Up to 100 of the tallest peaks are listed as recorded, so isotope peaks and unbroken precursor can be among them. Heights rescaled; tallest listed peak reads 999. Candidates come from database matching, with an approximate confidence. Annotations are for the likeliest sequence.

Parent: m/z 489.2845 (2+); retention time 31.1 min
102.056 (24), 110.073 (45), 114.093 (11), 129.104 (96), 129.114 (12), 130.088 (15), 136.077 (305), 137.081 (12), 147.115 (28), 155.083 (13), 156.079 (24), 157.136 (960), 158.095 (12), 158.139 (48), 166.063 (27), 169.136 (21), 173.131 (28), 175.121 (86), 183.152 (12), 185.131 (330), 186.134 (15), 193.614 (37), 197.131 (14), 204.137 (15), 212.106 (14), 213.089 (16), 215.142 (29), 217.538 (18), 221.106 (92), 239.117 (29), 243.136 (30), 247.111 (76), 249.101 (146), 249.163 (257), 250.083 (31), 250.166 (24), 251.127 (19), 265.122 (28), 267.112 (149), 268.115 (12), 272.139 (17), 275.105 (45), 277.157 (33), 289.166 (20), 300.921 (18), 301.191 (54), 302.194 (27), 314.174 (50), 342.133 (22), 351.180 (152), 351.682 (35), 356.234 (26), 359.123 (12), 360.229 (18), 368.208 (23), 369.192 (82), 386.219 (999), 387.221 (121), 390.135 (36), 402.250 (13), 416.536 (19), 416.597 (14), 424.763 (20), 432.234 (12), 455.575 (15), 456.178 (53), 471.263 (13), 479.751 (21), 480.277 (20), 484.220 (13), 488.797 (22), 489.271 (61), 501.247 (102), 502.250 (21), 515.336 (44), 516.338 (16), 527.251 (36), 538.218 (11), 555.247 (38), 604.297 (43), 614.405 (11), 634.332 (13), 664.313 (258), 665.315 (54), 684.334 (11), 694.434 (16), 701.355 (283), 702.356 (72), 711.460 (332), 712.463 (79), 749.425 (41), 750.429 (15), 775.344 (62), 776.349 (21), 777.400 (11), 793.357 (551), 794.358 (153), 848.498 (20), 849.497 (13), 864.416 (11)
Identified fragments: y6 = 711.460; b2 = 267.112; b2-18 = 249.101; y1 = 175.121; y6 M+1 = 712.463; imm H = 110.073; y4 = 515.336; a2 = 239.117; y6^2 = 356.234; a1 = 102.056; precursor-18^2 = 480.277; y2 = 289.166; y7^2 = 424.763; y2-17 = 272.139; y6-17 = 694.434; y4 M+1 = 516.338; y3 = 402.250; b2 M+1 = 268.115; imm R = 129.114; y1-17 = 158.095; y5 = 614.405
Top hit: EHPVLLNR
Assignment confidence: 0.99
Modifications: none | Formula: C43H72N14O12 | Error: +9.2 ppm | Backbone bonds with an ion: 7 of 7 | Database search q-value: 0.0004 | Measured neutral mass: 976.554 Da | Stretches of unproven order: none

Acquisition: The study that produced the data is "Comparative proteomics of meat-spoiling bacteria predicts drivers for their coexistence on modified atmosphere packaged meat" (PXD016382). The sample: material: bacterial cells; medium: meat simulation medium; time: exponential growth phase. Digestion of the proteins employed trypsin. Instrument and fragmentation method: Q Exactive HF-X, HCD.